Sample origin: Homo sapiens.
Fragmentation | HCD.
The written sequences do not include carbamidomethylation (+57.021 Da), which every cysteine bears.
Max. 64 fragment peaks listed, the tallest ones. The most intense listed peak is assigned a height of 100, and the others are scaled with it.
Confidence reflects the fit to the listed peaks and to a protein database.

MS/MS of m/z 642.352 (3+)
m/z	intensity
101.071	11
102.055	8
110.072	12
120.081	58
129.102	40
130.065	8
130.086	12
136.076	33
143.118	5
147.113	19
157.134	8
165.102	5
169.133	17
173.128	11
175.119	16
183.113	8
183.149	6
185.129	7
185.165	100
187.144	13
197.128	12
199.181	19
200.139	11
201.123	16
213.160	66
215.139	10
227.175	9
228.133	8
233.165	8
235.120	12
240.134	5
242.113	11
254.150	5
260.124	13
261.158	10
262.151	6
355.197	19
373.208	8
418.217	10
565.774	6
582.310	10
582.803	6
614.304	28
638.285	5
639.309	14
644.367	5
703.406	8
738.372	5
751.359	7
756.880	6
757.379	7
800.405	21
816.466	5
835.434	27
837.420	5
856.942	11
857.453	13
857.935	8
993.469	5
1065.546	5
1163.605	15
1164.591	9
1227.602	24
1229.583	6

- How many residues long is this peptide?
  The peptide is 17 residues long.

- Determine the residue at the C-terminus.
  It is lysine (K).

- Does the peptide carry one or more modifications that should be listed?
  Yes. Present: oxidation on M14.

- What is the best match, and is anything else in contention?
  VLISATLPHEILEM[+15.9949]TNK
Estimated confidence: near certain

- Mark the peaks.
  - 102.055: immonium E
- 110.072: immonium H
- 129.102: y1-H2O+
- 130.086: y1-NH3+
- 147.113: y1+
- 185.165: a2+
- 213.160: b2+
- 242.113: int(SAT-H2O)
- 260.124: int(SAT)
- 261.158: y2+
- 373.208: int(ISAT)
- 565.774: y9++
- 614.304: y10++
- 638.285: y5+
- 751.359: y6+
- 756.880: y13++
- 757.379: y13++ isotope
- 800.405: y14++
- 856.942: y15++
- 1163.605: y10-CH4SO+
- 1227.602: y10+